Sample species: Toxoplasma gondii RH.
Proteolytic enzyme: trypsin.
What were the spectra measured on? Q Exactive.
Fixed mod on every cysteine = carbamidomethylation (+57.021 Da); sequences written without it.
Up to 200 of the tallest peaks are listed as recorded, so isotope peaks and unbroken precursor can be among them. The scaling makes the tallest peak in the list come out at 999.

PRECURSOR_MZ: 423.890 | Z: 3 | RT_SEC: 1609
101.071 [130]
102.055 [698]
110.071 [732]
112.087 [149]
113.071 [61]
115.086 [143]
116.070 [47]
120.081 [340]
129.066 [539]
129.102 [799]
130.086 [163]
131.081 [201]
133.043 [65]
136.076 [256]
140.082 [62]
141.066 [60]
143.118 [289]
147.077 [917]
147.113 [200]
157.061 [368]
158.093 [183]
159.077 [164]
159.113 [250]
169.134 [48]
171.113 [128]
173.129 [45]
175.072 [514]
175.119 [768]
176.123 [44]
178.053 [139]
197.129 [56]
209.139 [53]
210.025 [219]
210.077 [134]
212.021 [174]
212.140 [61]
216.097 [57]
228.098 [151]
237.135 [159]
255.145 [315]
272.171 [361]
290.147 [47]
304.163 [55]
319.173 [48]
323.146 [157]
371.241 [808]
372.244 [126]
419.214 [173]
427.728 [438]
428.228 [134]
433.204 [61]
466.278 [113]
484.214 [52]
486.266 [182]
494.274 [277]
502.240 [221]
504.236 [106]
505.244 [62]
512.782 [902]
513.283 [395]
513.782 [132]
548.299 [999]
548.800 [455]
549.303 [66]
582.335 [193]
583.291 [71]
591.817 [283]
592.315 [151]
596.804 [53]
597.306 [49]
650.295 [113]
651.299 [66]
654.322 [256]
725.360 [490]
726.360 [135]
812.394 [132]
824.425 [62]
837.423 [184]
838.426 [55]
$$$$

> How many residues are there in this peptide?
A total of 12 residues.

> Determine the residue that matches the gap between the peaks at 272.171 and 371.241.
For a gap of 99.070, the match is valine (V), with residue mass 99.068.

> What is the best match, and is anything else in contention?
SSAGLPRDDVPR
Posterior probability: 0.99

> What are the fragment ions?
internal-AG-CO at 101.071; imm R-NH3 at 112.087; internal-AG at 129.066; internal-SA-CO at 131.081; internal-SA-H2O at 141.066; internal-GL-CO at 143.118; a2 at 147.077; b2-H2O at 157.061; y1-NH3 at 158.093; internal-SA at 159.077; internal-VP-CO at 169.134; internal-GL at 171.113; b2 at 175.072; y1 at 175.119; y1 13C at 176.123; internal-VP at 197.129; internal-SAG at 216.097; b3-H2O at 228.098; y2-NH3 at 255.145; y2 at 272.171; y3 at 371.241; y3 13C at 372.244; y7-NH3 2+ at 419.214; y7 2+ at 427.728; y7 2+ 13C at 428.228; internal-PRDD at 484.214; y4 at 486.266; y9 2+ at 512.782; y9 2+ 13C at 513.283; y9 2+ 13C2 at 513.782; y10 2+ at 548.299; y10 2+ 13C at 548.800; y10 2+ 13C2 at 549.303; y11 2+ at 591.817; y11 2+ 13C at 592.315; y7-NH3 at 837.423; y7-NH3 13C at 838.426

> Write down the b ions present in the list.
b2.